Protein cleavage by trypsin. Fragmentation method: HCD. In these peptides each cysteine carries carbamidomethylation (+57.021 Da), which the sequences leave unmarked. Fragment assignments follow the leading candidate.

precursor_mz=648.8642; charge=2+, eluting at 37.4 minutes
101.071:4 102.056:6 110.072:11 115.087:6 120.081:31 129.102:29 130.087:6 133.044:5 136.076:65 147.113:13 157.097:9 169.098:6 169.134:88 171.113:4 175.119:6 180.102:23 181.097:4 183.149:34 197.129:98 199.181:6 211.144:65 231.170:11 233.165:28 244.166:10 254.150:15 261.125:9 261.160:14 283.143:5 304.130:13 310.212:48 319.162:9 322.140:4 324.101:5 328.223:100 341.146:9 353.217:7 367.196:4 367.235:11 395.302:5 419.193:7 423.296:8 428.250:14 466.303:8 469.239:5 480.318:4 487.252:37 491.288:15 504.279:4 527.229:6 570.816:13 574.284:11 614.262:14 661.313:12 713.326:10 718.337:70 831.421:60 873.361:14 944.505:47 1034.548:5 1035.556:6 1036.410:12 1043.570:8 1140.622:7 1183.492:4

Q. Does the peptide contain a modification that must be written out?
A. No, none.

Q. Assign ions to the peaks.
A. 147.113 [y1] | 319.162 [y3] | 487.252 [y5] | 574.284 [y6] | 661.313 [y7] | 718.337 [y8] | 831.421 [y9] | 944.505 [y10] | 1043.570 [y11] | 1140.622 [y12] | 570.816 [y12++] | 157.097 [b2] | 254.150 [b3] | 353.217 [b4] | 466.303 [b5] | 130.087 [y1-NH3] | 469.239 [y5-H2O] | 129.102 [a2] | 310.212 [internal-PVI] | 341.146 [internal-PAGD] | 423.296 [internal-PVIL] | 480.318 [internal-PVILG]

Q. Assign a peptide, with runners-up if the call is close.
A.
1) GVPVILGSSPAGDK 0.99

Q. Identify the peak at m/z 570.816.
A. m/z 570.816, ion y12++, the last 12 residues (PVILGSSPAGDK), charge 2+.

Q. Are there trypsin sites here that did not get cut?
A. None present.

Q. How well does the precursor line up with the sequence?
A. The m/z should be 648.8615 in theory, so the error is +4.1 ppm.

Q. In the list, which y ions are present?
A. y1, y3, y5, y6, y7, y8, y9, y10, y11 and y12.